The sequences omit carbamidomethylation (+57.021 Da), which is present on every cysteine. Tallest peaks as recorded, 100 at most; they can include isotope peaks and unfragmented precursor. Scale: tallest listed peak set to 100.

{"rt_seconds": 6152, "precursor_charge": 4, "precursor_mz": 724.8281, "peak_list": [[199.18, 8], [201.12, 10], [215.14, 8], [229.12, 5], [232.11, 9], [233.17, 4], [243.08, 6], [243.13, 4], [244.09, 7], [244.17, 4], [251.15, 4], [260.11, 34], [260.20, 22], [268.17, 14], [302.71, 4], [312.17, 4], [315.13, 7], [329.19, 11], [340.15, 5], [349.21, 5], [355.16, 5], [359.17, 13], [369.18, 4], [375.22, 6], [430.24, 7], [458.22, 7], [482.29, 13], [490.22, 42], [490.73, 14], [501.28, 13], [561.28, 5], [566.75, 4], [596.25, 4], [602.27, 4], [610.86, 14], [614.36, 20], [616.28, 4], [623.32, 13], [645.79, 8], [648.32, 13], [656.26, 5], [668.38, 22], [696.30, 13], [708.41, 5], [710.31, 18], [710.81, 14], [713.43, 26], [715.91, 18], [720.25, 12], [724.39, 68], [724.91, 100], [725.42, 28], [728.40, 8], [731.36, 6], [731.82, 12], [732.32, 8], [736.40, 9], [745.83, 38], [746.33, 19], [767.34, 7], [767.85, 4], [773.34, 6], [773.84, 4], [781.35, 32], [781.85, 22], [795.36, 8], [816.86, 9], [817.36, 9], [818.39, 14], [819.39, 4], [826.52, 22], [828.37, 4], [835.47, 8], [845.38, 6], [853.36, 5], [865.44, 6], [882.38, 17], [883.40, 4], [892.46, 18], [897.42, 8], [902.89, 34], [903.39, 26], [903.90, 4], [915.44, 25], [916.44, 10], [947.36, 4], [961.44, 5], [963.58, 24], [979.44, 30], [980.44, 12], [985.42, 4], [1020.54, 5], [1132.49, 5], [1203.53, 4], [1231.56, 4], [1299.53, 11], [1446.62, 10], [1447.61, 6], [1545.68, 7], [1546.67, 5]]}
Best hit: VCVFGD(-h2o)QHHLDEAAAGDIPSM(ox)SADDLK
Certainty: 45%
Runners-up: VCVFGDQHHLD(-h2o)EAAAGDIPSM(ox)SADDLK - 40%
The fragments leave the site open.
Observed mass: 2895.283 Da
Fragment ions (first sequence):
260.20 y2
375.22 y3
561.28 y5
648.32 y6
795.36 y7
882.38 y8
979.44 y9
490.22 y9^2+
260.11 b2
359.17 b3
645.79 b11^2+
710.31 b12^2+
745.83 b13^2+
781.35 b14^2+
816.86 b15^2+
845.38 b16^2+
902.89 b17^2+
602.27 b17^3+
731.36 y7-CH4SO
818.39 y8-CH4SO
915.44 y9-CH4SO
961.44 y9-H2O
232.11 a2
244.09 internal AGD
315.13 internal AAGD
490.73 y9^2+ M+1
710.81 b12^2+ M+1
746.33 b13^2+ M+1
781.85 b14^2+ M+1
817.36 b15^2+ M+1
819.39 y8-CH4SO M+1
903.39 b17^2+ M+1
903.90 b17^2+ M+2
916.44 y9-CH4SO M+1
980.44 y9 M+1

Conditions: Organisms in this study: Caenorhabditis elegans and Homo sapiens. Digestion was done with trypsin. Peptides were fragmented with HCD and the spectra were recorded on Q Exactive HF.